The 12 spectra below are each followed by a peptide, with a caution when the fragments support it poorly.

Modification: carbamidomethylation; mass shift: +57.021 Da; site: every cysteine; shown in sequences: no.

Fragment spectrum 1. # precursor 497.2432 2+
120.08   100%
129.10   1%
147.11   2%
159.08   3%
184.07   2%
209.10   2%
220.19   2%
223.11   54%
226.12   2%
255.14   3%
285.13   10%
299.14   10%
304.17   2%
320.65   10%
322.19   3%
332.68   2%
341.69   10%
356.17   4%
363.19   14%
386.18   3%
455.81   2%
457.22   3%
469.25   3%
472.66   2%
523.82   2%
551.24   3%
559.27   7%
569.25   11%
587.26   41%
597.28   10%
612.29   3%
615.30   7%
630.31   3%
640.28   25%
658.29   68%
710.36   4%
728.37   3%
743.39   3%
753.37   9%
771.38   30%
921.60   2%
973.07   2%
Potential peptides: unassigned

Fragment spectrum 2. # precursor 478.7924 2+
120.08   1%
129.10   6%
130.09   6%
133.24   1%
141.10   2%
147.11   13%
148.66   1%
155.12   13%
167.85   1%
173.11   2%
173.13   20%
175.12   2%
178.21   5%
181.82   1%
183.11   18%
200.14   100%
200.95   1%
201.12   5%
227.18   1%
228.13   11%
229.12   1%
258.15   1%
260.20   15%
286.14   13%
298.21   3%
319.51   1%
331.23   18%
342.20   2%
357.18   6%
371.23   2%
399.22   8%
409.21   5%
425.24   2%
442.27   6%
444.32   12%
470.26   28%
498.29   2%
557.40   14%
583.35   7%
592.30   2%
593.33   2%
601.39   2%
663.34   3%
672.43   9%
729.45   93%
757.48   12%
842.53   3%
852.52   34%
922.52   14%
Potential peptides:
* NLGDLLAIK (prob. 99%)
Modifications: none
Calculated monoisotopic mass: 955.5702 Da
Precursor mass error: +0.0 ppm
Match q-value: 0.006
Taxon: Trichoplusia ni
Peak assignments:
129.10 → y1-H2O
130.09 → y1-NH3
147.11 → y1
200.14 → a2
201.12 → internal DL-CO
227.18 → internal LL
228.13 → b2
229.12 → internal DL
260.20 → y2
286.14 → internal LGD
298.21 → internal LLA
331.23 → y3
342.20 → internal DLL
399.22 → internal LGDL
444.32 → y4
557.40 → y5
672.43 → y6
729.45 → y7
842.53 → y8

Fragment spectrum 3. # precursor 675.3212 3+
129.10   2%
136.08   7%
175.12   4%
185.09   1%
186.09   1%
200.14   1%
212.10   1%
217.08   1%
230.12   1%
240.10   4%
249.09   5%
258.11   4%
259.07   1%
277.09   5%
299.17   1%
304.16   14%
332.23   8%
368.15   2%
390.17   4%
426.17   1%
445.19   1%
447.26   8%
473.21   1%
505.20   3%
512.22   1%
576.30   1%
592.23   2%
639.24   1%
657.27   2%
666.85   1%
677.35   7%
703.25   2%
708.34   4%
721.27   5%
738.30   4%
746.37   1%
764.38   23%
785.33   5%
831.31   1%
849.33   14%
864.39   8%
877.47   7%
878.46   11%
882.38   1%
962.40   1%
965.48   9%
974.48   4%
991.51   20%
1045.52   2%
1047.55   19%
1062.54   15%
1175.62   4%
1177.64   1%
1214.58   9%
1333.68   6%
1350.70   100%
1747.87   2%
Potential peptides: none found

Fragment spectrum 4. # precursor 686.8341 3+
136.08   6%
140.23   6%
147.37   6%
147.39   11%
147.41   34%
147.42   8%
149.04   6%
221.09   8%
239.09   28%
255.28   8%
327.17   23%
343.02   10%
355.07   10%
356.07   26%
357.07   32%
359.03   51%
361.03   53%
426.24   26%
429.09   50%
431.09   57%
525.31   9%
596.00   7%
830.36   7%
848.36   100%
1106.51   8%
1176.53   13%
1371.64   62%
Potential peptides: not identified

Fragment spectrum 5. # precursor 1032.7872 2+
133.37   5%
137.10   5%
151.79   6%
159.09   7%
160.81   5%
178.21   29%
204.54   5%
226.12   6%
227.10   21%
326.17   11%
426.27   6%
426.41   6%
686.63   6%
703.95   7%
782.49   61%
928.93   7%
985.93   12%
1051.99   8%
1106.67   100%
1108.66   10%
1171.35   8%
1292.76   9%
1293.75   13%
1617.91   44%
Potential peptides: none found

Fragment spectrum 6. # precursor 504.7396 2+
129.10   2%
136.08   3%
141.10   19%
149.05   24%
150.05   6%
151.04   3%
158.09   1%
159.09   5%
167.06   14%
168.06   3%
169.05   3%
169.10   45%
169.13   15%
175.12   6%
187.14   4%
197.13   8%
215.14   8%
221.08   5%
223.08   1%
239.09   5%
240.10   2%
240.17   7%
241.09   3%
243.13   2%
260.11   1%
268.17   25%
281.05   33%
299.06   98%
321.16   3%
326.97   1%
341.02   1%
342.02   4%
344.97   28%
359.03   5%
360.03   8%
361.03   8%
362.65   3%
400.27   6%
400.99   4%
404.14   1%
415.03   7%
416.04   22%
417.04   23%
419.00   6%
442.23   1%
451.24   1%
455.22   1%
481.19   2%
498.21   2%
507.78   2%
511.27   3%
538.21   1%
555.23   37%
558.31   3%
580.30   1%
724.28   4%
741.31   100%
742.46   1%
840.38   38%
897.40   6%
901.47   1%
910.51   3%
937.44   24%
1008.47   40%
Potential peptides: unassigned

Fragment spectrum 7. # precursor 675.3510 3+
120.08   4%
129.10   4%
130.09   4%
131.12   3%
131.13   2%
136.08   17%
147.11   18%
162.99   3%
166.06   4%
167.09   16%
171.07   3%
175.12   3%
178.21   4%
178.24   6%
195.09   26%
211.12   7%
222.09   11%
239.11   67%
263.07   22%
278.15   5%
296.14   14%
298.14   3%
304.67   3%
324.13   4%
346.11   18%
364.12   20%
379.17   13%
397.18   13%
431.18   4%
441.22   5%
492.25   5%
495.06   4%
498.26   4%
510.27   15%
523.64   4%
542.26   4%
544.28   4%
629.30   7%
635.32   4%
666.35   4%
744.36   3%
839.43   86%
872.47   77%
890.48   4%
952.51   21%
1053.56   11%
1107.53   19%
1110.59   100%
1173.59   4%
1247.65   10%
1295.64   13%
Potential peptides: unassigned

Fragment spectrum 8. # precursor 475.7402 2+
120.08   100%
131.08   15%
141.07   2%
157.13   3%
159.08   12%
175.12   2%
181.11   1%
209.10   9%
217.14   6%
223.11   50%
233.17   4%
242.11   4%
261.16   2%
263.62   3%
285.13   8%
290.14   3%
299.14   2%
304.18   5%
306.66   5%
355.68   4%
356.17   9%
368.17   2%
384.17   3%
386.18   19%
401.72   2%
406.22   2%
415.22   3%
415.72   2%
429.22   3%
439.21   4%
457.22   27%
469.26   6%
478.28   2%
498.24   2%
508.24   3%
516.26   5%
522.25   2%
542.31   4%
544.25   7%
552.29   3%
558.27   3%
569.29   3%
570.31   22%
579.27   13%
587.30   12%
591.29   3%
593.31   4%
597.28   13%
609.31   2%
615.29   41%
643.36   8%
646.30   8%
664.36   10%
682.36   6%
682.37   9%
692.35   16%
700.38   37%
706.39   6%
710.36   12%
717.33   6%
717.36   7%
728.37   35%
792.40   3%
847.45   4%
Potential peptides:
* GTTFHAIFG (prob. 25%)
* GTTFHALFG (prob. 25%)
Peak assignments (first sequence):
120.08 → imm(F)
131.08 → a2
141.07 → b2-H2O
159.08 → b2
181.11 → internal HA-CO
209.10 → internal HA
223.11 → y2
233.17 → internal IF-CO
242.11 → b3-H2O
261.16 → internal IF
263.62 → b5-H2O++
285.13 → internal FH
299.14 → b6-H2O++
355.68 → b7-H2O++
356.17 → internal FHA
368.17 → internal TFH-H2O
386.18 → internal TFH
429.22 → b8-H2O++
457.22 → internal TFHA
469.26 → internal FHAI
587.30 → a6
597.28 → b6-H2O
615.29 → b6
700.38 → a7
710.36 → b7-H2O
728.37 → b7
792.40 → y7

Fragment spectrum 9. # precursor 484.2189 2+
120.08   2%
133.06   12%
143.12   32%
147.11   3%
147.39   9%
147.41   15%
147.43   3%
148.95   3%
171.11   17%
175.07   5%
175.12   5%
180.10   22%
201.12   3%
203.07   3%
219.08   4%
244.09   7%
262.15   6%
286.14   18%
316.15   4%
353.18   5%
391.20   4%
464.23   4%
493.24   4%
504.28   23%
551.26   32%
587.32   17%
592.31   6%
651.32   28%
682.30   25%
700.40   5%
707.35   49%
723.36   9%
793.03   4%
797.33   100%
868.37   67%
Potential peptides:
* VADMSSMAR (prob. 95%)
Modifications: none
Calculated monoisotopic mass: 966.4263 Da
Precursor mass error: -3.1 ppm
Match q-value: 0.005
Peak assignments:
143.12 → a2
171.11 → b2
175.07 → internal SS
175.12 → y1
219.08 → internal MS
286.14 → b3
464.23 → y4
551.26 → y5
682.30 → y6
797.33 → y7
868.37 → y8

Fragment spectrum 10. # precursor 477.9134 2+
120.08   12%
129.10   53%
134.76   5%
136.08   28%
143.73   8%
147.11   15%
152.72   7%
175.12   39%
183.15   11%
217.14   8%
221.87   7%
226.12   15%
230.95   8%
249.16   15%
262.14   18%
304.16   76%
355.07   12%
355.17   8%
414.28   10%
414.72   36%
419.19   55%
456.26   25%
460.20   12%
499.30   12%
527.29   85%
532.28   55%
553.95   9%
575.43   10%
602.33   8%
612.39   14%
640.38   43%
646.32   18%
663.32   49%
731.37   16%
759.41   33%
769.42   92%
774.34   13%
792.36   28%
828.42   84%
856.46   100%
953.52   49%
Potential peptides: unassigned

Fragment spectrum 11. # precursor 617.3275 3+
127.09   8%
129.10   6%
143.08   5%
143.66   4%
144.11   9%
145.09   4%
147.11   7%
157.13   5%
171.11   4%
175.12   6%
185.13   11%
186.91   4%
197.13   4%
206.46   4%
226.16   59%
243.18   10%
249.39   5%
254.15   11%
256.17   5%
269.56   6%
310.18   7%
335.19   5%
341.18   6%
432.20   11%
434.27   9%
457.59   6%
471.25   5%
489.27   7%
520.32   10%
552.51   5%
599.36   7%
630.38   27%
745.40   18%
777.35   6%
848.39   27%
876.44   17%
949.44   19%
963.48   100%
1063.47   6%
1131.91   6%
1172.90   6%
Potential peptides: no reliable match

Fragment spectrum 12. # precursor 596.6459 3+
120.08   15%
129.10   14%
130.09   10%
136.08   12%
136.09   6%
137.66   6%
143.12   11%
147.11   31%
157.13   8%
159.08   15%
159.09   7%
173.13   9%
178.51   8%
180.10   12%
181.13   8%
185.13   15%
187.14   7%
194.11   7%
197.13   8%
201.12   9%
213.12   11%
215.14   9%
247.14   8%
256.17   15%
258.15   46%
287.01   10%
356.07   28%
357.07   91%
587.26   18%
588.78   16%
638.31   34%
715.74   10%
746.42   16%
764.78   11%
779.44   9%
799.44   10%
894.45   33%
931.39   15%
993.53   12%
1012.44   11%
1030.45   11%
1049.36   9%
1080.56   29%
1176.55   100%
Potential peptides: none found

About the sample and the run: Species in the dataset: Spodoptera frugiperda and Trichoplusia ni. Protease: trypsin. Multiply charged fragments may be listed at their singly charged m/z, since the data were charge-deconvoluted.